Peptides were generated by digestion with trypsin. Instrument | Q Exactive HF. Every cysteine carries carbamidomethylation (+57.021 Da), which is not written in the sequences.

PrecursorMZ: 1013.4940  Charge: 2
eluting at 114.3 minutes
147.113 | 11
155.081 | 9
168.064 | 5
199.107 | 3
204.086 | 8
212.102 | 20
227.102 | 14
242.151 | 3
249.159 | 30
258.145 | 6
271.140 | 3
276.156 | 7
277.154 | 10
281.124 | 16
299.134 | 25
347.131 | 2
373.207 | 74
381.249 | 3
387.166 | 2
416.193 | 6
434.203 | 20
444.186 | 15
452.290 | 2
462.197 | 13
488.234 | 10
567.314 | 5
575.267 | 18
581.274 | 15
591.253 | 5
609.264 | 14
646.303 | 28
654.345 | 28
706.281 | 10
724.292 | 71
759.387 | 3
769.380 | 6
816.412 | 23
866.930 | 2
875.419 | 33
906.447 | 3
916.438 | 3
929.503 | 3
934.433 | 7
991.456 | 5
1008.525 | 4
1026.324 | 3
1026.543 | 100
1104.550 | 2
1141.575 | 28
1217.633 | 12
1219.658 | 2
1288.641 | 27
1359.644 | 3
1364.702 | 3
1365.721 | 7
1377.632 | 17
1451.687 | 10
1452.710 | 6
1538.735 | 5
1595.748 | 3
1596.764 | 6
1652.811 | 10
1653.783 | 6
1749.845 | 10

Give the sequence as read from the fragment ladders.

A neutral mass of 2024.973 Da follows from the precursor at m/z 1013.4940 with charge 2+.

y series | from C-terminus | start H2O + H+ (19.018):
y1 147.113: +128.095 = K
y2 276.156: +129.043 = E
y3 373.207: +97.051 = P
y4 488.234: +115.027 = D
y5 575.267: +87.033 = S
y6 646.303: +71.036 = A
y7 759.387: +113.084 = L/I
y8 816.412: +57.025 = G
y9 929.503: +113.091 = L/I
y10 1026.543: +97.040 = P
y11 1141.575: +115.032 = D
y12 1288.641: +147.066 = F
y13 1451.687: +163.046 = Y
y15 1595.748: +144.061 = a gap, perhaps G + S
From the final y ion to the whole peptide (MH+): 430.23 = a gap that this step does not resolve

b series, reading in from the N-terminus, initial value a proton (1.007):
b2 277.154: +276.147 = a gap, perhaps L/I + Y
b ion 1538.735: +1261.581 = a gap that this step does not resolve

b 277.154 plus y 1595.748 differs from the neutral mass plus two protons by 154.09 = a gap, perhaps G + P

Putting the steps together: [276.147][154.09][144.061]YFDPLGLASDPEK. This is not a full sequence. L is written for L/I.

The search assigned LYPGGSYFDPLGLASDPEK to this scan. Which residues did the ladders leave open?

LY weighs 276.147, for the gap of 276.147.
PG weighs 154.074, for the gap of 154.09.
GS weighs 144.053, for the gap of 144.061.
Its calculated mass is 2024.973 Da, and the precursor gives 2024.973.

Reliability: very high
Annotated peaks: y1 147.11, internal-PG 155.08, internal-PE-CO 199.11, internal-PGG 212.10, internal-PE 227.10, internal-GLA 242.15, a2 249.16, y2-H2O 258.15, y2 276.16, b2 277.15, internal-PGGS 299.13, y3 373.21, internal-PLGL 381.25, internal-PLGLA 452.29, internal-PGGSY 462.20, y4 488.23, y5 575.27, internal-PGGSYF 609.26, y6 646.30, y7 759.39, y8 816.41, y17++ 875.42, y9 929.50, y10-H2O 1008.53, y10 1026.54, y11 1141.58, y12 1288.64, y13 1451.69, b15 1538.74, y15 1595.75, b16 1653.78, y17 1749.85